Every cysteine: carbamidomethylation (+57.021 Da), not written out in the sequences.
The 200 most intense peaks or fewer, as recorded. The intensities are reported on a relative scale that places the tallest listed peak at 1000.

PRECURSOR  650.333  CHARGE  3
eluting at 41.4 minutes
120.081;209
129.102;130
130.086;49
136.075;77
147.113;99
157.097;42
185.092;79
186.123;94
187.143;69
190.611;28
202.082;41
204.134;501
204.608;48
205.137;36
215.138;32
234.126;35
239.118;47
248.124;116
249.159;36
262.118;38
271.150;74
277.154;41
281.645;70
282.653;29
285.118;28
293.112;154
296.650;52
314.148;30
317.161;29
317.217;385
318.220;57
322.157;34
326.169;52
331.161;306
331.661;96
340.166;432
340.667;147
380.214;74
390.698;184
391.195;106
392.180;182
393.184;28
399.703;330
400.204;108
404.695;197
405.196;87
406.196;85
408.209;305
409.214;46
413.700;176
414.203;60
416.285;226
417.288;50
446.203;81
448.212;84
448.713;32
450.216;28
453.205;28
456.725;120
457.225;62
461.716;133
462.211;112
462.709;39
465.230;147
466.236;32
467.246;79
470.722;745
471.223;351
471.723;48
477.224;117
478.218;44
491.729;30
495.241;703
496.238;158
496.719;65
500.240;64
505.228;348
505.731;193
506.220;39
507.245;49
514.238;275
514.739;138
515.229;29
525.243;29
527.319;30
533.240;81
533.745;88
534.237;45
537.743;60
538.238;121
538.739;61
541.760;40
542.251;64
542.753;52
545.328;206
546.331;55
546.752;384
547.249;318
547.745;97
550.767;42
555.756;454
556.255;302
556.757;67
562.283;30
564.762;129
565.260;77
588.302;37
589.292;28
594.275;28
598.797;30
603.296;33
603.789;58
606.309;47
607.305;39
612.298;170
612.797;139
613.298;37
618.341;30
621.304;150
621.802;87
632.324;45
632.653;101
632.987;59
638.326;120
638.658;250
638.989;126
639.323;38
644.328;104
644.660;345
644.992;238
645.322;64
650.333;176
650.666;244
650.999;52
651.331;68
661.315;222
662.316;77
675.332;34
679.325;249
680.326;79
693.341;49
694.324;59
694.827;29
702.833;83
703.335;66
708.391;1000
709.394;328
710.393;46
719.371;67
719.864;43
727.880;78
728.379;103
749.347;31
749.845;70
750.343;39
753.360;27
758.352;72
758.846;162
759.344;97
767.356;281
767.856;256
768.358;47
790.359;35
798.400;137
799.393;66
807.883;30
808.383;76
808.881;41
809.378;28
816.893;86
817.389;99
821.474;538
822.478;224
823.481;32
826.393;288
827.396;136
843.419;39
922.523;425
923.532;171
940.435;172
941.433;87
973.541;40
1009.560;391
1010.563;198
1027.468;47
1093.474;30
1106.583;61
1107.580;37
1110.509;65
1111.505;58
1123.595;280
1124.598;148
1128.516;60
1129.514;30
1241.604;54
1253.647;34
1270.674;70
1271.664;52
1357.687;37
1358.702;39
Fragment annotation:
y(1)+ +K 147.113
y(2)+ +G 204.134
y(3)+ +I 317.217
y(4)+ +V 416.285
y(5)+ +E 545.328
y(6)+ +Y 708.391
y(7)+ +I 821.474
y(8)+ +T 922.523
y(9)+ +S 1009.560
y(10)+ +N 1123.595
y(11)+ +F 1270.674
y(12)+ +S 1357.687
y(13)++ +P 727.880
b(2)+ +RN 271.150
b(3)+ +H 408.209
b(3)++ 204.608
b(4)+ +S 495.241
b(4)++ 248.124
b(5)++ +P 296.650
b(6)+ +S 679.325
b(6)++ 340.166
b(7)+ +F 826.393
b(7)++ 413.700
b(8)+ +N 940.435
b(8)++ 470.722
b(9)+ +S 1027.468
b(9)++ 514.238
b(10)+ +T 1128.516
b(10)++ 564.762
b(11)+ +I 1241.604
b(11)++ 621.304
b(12)++ +Y 702.833
b(13)++ +E 767.356
b(14)++ +V 816.893
y(1)-H2O+ 129.102
y(1)-NH3+ 130.086
y(2)-H2O+ 186.123
y(5)-H2O+ 527.319
y(11)-NH3+ 1253.647
y(13)-NH3++ 719.371
b(4)-NH3+ 478.218
b(4)-H2O++ 239.118
b(6)-H2O+ 661.315
b(6)-H2O++ 331.161
b(7)-H2O+ 808.383
b(7)-H2O++ 404.695
b(8)-H2O++ 461.716
b(8)-NH3++ 462.211
b(9)-H2O++ 505.228
b(10)-H2O+ 1110.509
b(10)-H2O++ 555.756
b(11)-H2O++ 612.298
b(12)-NH3++ 694.324
b(13)-H2O++ 758.352
b(13)-NH3++ 758.846
b(14)-H2O++ 807.883
a(3)+ 380.214
a(4)+ 467.246
a(6)+ 651.331
a(7)+ 798.400
p-H2O+++ 644.328
p-NH3+++ 644.660
p+++ 650.333
int SP-CO 157.097
int SP 185.092
int TI-CO 187.143
int NS 202.082
int TI 215.138
int IY-CO 249.159
int FN 262.118
int IY 277.154
int YE 293.112
int YEV 392.180
int IYE 406.196
int PSFN 446.203
int STIY 465.230
int TIYE 507.245
imm F 120.081
imm Y 136.075
y(2)+ isotope 205.137
y(3)+ isotope 318.220
b(6)-H2O++ isotope 331.661
b(6)++ isotope 340.667
int YEV isotope 393.184
b(7)-H2O++ isotope 405.196
b(3)+ isotope 409.214
b(7)++ isotope 414.203
y(4)+ isotope 417.288
b(8)-NH3++ isotope 462.709
int STIY isotope 466.236
b(8)++ isotope 471.223
b(8)++ 2nd isotope 471.723
b(9)-H2O++ isotope 505.731
b(9)++ isotope 514.739
y(5)+ isotope 546.331
b(10)-H2O++ isotope 556.255
b(10)-H2O++ 2nd isotope 556.757
b(10)++ isotope 565.260
b(11)-H2O++ isotope 612.797
b(11)-H2O++ 2nd isotope 613.298
b(11)++ isotope 621.802
p-NH3+++ isotope 644.992
p-NH3+++ 2nd isotope 645.322
p+++ isotope 650.666
p+++ 2nd isotope 650.999
b(6)-H2O+ isotope 662.316
b(6)+ isotope 680.326
b(12)-NH3++ isotope 694.827
b(12)++ isotope 703.335
y(6)+ isotope 709.394
y(6)+ 2nd isotope 710.393
y(13)++ isotope 728.379
b(13)-NH3++ isotope 759.344
b(13)++ isotope 767.856
b(13)++ 2nd isotope 768.358
b(14)++ isotope 817.389
y(7)+ isotope 822.478
y(7)+ 2nd isotope 823.481
b(7)+ isotope 827.396
y(8)+ isotope 923.532
b(8)+ isotope 941.433
y(9)+ isotope 1010.563
b(10)-H2O+ isotope 1111.505
y(10)+ isotope 1124.598
b(10)+ isotope 1129.514
y(12)+ isotope 1358.702
Plausible peptides:
1. RNHSPSFNSTIYEVIGK (99%)
PTMs: none | Calculated monoisotopic mass: 1947.9803 Da | Bond coverage: 15 of 16 | Protein match: Natural killer cell receptor 2B4 (CD244, Q9BZW8) | Location: 331-347 | Order taken from the database: R1-N2

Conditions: Derived from Homo sapiens. Proteins were subjected to digestion with trypsin. Fragmentation: HCD.